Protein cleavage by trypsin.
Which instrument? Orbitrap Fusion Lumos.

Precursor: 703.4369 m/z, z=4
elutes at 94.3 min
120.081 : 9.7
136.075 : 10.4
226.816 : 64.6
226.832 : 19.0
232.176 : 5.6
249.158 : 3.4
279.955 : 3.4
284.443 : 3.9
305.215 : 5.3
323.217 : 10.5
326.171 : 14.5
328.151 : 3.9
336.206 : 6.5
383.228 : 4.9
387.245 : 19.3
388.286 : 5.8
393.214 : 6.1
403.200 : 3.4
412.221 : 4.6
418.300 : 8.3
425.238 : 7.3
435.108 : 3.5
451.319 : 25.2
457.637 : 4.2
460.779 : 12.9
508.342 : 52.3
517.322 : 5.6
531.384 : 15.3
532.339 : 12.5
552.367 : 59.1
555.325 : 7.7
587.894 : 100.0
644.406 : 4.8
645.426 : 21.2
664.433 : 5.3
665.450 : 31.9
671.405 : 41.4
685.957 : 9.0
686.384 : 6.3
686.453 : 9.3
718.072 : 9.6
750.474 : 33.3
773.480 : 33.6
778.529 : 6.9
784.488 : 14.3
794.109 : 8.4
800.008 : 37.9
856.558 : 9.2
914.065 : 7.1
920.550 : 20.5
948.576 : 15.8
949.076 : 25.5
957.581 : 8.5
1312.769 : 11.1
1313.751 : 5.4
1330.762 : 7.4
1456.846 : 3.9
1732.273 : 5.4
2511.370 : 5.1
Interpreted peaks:
ion	m/z
imm(Y)	136.08
whole tag	305.22
PVE internal	326.17
y3 2+	336.21
b1	418.30
PVEV internal	425.24
y1	451.32
y2	508.34
b2	531.38
b5 2+	587.89
PNK[TMTpro] internal	644.41
y3	671.41
b7 2+	685.96
b7 2+ M+1	686.45
b8 2+	750.47
y4	784.49
b9 2+	800.01
b10 2+	856.56
b11 2+	914.07
b12-H2O 2+	948.58
b12-NH3 2+	949.08
b12 2+	957.58
Sequence: [TMTpro]-LLPNK[TMTpro]PVEVIDSLLYGK[TMTpro] [95%]
Mods: a TMTpro tag on the N-terminus, a TMTpro tag on K5 and a TMTpro tag on K17; Chemical formula: C113[13C]21H223N23[15N]6O34; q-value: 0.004; Residues the ladder does not order: P3-K5, P6-V7